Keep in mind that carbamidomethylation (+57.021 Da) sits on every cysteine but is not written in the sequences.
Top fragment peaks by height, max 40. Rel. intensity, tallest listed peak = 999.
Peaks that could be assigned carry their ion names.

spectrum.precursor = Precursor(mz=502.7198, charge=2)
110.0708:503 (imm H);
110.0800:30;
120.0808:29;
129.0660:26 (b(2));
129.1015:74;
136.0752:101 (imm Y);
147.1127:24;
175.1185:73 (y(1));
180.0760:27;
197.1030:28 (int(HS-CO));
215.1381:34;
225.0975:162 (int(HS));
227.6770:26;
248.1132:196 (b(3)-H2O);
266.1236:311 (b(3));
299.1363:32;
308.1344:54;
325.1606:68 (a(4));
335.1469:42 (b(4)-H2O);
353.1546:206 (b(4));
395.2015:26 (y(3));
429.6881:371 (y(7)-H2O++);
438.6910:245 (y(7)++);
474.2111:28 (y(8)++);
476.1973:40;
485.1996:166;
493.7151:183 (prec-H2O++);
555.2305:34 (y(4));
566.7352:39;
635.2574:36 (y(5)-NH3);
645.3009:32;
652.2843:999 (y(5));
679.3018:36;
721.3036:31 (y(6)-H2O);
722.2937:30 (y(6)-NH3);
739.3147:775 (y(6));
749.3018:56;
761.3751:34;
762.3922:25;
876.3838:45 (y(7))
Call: GAHSPCYGR (0.99)
Chemical formula: C41H61N15O13S; Monoisotopic mass: 1003.4294 Da; Error: -4.3 ppm; Explained intensity: 86%; Backbone bonds with an ion: 7 of 8; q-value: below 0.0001; Species: Homo sapiens; Observed mass: 1003.425 Da; Cleavage: one end was not made by the enzyme

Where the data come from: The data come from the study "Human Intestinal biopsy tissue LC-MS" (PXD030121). Sampled organism(s): Homo sapiens. Proteomic analysis of colon biopsy tissue from ulcerative colitis patients, comparing responders and non-responders to infliximab, and severe versus mild disease without infliximab history. The aim is to identify candidate drug targets and predictors of non-response to infliximab. Conditions of this sample: material: colon biopsy tissue; clinical group: severe ulcerative colitis; treatment: none (no infliximab history). Proteolytic enzyme: trypsin. Precursors were fragmented using HCD; instrument: Orbitrap Exploris 480.